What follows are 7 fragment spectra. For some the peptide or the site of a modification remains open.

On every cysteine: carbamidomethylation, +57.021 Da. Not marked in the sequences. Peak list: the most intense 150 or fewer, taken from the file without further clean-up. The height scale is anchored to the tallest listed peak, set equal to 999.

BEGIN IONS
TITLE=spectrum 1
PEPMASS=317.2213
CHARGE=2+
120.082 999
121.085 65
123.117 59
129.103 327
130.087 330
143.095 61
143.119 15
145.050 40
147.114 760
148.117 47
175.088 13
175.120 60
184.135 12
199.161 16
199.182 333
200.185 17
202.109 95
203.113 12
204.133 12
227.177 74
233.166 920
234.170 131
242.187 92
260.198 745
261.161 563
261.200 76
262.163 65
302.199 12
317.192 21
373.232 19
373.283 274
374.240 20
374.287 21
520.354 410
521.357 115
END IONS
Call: no confident match

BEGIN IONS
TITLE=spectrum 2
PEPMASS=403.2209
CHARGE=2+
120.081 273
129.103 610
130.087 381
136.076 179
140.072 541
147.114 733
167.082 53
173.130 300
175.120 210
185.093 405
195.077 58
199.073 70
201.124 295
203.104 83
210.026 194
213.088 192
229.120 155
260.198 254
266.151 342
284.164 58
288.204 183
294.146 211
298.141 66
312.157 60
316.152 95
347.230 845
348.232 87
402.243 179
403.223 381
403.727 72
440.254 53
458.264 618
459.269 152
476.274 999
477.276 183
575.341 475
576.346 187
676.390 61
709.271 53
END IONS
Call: ETVESLK - 0.98
Modified residues: none; Chemical formula: C34H60N8O14; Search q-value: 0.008
Peak labels: 476.274: y4; 347.230: y3; 147.114: y1; 458.264: y4-H2O; 129.103: y1-H2O; 575.341: y5; 403.223: p^2; 130.087: y1-NH3; 173.130: internal-TV-CO; 201.124: internal-TV; 260.198: y2; 213.088: b2-H2O; 576.346: y5 M+1; 477.276: y4 M+1; 229.120: internal-VE; 459.269: y4-H2O M+1; 316.152: internal-VES; 348.232: y3 M+1; 203.104: a2; 403.727: p^2 M+1; 298.141: internal-VES-H2O; 676.390: y6; 312.157: b3-H2O

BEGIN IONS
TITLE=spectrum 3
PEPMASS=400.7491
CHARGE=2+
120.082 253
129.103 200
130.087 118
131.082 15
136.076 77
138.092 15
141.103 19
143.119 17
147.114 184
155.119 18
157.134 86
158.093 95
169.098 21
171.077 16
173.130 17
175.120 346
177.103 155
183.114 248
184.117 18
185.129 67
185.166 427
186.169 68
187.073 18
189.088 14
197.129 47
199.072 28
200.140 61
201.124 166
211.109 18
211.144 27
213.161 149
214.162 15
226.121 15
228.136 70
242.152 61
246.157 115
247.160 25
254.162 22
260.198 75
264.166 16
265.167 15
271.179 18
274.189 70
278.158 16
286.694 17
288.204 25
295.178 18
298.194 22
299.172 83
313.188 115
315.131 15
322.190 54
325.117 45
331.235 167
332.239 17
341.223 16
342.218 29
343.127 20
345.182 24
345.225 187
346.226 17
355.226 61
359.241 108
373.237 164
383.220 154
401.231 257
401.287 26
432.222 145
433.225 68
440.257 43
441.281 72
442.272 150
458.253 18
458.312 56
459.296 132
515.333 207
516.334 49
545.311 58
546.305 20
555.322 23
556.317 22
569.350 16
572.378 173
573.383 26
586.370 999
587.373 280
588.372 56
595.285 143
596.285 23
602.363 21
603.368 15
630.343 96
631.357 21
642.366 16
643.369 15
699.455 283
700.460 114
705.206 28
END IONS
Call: not identified

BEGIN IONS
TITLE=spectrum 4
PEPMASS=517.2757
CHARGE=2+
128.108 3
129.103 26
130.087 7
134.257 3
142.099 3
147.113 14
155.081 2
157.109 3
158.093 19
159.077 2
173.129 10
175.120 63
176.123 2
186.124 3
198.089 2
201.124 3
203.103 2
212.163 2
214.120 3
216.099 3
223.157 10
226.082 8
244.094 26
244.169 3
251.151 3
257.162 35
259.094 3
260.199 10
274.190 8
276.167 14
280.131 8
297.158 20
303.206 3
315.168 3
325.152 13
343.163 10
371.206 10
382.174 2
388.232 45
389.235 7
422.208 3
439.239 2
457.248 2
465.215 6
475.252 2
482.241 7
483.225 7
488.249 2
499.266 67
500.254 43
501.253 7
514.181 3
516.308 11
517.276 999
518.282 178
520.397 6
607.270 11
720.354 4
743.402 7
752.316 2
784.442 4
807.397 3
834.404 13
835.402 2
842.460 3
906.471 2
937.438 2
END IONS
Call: unknown

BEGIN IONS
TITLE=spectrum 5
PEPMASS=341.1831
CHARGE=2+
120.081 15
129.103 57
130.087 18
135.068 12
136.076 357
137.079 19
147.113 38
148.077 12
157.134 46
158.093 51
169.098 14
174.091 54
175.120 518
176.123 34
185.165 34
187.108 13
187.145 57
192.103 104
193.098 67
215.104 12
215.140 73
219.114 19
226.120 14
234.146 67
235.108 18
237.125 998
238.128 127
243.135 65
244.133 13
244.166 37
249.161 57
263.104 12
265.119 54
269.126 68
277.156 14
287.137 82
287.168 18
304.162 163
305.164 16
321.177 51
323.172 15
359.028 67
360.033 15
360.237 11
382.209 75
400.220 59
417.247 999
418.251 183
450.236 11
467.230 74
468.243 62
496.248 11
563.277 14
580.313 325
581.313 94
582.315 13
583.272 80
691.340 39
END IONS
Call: no confident match

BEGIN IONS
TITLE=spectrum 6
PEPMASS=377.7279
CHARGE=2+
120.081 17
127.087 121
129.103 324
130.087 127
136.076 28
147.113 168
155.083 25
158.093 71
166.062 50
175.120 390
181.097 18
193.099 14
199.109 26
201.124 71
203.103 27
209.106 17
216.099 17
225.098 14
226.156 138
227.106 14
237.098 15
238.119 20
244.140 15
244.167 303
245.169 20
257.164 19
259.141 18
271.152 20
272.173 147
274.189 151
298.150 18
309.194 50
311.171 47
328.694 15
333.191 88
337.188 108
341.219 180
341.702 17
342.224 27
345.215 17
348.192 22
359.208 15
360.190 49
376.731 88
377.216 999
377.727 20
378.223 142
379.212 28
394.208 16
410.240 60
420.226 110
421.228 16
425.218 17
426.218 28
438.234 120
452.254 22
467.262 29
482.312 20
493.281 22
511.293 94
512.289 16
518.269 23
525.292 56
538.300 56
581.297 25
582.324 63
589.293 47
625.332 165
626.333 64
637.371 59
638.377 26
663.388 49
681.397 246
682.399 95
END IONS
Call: KPSTPPK - 0.35
Peak labels: 129.103: y1-H2O; 244.167: y2; 341.219: y3; 147.113: y1; 226.156: b2; 130.087: y1-NH3; 511.293: b5; 342.224: y3 M+1; 199.109: b4-NH3^2; 493.281: b5-H2O; 245.169: y2 M+1; 377.727: p^2

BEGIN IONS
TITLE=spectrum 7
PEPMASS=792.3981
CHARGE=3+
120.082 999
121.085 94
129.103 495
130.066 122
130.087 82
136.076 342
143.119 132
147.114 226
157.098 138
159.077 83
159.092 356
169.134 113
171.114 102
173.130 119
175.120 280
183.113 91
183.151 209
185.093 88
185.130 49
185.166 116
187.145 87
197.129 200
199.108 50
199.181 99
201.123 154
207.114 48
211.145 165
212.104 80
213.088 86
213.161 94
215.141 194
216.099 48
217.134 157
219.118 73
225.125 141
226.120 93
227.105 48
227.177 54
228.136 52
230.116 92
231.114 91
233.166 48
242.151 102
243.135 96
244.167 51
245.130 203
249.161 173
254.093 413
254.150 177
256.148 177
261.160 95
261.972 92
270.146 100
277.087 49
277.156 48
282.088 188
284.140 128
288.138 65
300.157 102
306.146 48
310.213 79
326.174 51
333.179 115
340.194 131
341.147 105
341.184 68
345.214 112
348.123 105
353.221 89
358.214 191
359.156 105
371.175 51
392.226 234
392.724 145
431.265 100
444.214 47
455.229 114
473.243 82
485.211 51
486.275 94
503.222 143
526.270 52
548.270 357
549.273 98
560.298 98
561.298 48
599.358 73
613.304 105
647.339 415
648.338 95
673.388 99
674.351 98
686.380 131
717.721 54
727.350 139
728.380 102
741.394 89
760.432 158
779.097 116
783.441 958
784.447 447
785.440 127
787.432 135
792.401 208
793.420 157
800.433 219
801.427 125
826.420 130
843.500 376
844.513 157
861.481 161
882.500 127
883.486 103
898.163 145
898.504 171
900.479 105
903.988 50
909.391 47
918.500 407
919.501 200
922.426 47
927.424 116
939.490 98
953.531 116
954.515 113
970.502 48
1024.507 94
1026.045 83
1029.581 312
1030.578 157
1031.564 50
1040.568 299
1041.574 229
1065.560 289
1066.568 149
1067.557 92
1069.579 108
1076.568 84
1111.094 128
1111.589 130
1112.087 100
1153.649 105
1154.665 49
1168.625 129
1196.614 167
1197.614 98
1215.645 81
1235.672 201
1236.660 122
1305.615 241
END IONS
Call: QFLTAADDSNPWWGLLENAVK - 0.80
Peak labels: 120.082: imm. F; 129.103: y1-H2O; 843.500: y8; 159.092: imm. W; 1029.581: y9; 147.114: y1; 792.401: p^3; 1030.578: y9 M+1; 431.265: y4; 673.388: y6; 121.085: imm. F M+1; 473.243: b4-NH3; 130.087: y1-NH3

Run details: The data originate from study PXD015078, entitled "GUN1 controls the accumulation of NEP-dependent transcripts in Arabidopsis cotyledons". Organism of origin: Arabidopsis thaliana. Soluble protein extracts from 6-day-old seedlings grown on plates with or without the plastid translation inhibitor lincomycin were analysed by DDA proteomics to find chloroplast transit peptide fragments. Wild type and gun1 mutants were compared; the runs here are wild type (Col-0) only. The enzyme used for digestion was trypsin. The data come from Q Exactive.